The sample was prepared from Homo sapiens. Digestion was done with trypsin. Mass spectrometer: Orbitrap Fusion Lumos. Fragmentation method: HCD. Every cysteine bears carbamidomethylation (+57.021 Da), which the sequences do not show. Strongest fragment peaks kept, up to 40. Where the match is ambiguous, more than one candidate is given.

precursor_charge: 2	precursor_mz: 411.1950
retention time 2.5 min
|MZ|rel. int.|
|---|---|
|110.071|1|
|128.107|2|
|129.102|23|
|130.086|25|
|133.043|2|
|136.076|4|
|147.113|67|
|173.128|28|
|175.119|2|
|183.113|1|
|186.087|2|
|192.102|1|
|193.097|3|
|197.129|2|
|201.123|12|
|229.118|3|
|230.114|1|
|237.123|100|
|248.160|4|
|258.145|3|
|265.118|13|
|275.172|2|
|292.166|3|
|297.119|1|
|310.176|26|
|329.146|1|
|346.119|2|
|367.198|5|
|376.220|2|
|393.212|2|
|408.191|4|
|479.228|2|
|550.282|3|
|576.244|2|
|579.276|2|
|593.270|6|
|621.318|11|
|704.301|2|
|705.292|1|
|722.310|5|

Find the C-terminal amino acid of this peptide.
Lysine [K].

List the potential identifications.
VENACTK
Probability correct: 0.99
Could also be: -

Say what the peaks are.
y1 = 147.113 | y2 = 248.160 | y3 = 408.191 | y4 = 479.228 | y5 = 593.270 | y6 = 722.310 | b2 = 229.118 | y1-H2O = 129.102 | y1-NH3 = 130.086 | y5-NH3 = 576.244 | y6-H2O = 704.301 | y6-NH3 = 705.292 | a2 = 201.123 | internal-NAC = 346.119 | immonium C(cam) = 133.043

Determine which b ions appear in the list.
b2.

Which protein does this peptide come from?
Vinculin (VCL, P18206), residues 81 to 87.